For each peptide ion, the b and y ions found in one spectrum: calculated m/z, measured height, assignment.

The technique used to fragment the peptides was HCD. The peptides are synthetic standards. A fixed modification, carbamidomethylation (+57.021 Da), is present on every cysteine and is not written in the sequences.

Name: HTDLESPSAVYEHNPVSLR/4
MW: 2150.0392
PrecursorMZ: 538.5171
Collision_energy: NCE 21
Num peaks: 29
175.119 2 y1
239.114 2 b2
286.182 2 y5++
298.637 4 b5++
342.153 9 b6++
354.141 2 b3
375.235 4 y3
390.680 2 b7++
405.216 2 y10+++
411.733 1 y7++
434.196 3 b8++
467.225 12 b4
469.714 2 b9++
476.254 3 y8++
490.256 100 y13+++
519.267 26 y14+++
557.786 30 y9++
571.356 7 y5
596.267 34 b5
607.320 23 y10++
642.838 19 y11++
665.302 17 b12++
683.299 41 b6
686.354 30 y12++
734.881 41 y13++
778.397 10 y14++
790.852 3 b14++
867.384 2 b8
938.421 4 b9

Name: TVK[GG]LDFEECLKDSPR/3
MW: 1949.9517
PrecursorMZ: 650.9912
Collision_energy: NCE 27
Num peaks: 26
175.119 2 y1
201.123 17 b2
272.172 2 y2
301.666 1 y5++
359.204 10 y3
438.224 4 y7++
443.261 19 b3
474.231 7 y4
502.745 7 y8++
556.345 3 b4
567.266 5 y9++
602.326 8 y5
640.801 18 y10++
671.372 2 b5
698.314 48 y11++
715.410 4 y6
754.856 80 y12++
796.885 1 b12++
875.440 4 y7
875.925 100 y13++
925.459 3 y14++
947.483 1 b7
1004.483 5 y8
1133.526 3 y9
1280.594 2 y10
1395.621 3 y11

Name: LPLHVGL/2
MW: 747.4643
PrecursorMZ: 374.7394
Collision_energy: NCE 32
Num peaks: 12
132.102 21 y1
189.123 34 y2
211.144 8 b2
288.192 8 y3
309.192 2 b6++
318.197 100 y6++
425.251 63 y4
461.287 8 b4
538.335 32 y5
560.355 1 b5
617.377 8 b6
635.388 54 y6

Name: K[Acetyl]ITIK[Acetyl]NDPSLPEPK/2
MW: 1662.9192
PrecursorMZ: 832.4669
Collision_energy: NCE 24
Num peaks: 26
147.113 1 y1
244.166 50 y2
284.197 75 b2
373.208 3 y3
385.245 63 b3
470.261 100 y4
498.329 21 b4
583.345 7 y5
583.806 14 y10++
640.348 4 y11++
668.434 20 b5
670.377 3 y6
690.872 29 y12++
747.414 3 y13++
767.430 76 y7
782.477 8 b6
882.457 21 y8
897.504 25 b7
996.500 55 y9
1081.589 3 b9
1166.605 73 y10
1194.673 17 b10
1279.689 28 y11
1380.737 95 y12
1420.768 9 b12
1493.821 3 y13

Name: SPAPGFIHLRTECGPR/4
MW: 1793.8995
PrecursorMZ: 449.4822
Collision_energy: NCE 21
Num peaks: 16
185.092 14 b2
256.129 9 b3
375.858 3 y9+++
404.211 2 b8++
438.211 1 y7++
481.582 4 y12+++
494.753 5 y8++
513.933 100 y13+++
537.612 62 y14+++
557.272 2 b6
563.283 9 y9++
569.963 9 y15+++
619.825 2 y10++
693.359 1 y11++
721.870 7 y12++
770.396 5 y13++

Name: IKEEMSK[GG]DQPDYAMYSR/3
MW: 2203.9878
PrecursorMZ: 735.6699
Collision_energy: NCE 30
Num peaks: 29
175.119 9 y1
242.186 17 b2
262.151 10 y2
371.229 10 b3
425.214 22 y3
480.745 3 b7++
500.271 4 b4
501.721 30 y8++
538.258 6 b8++
556.255 33 y4
602.287 7 b9++
627.292 47 y5
631.312 10 b5
708.327 2 b11++
718.344 9 b6
744.333 4 y11++
787.849 5 y12++
790.355 49 y6
853.369 3 y13++
905.382 29 y7
917.890 2 y14++
960.482 4 b7
982.412 4 y15++
1002.435 100 y8
1046.459 4 y16++
1075.509 8 b8
1130.494 9 y9
1203.567 10 b9
1245.521 10 y10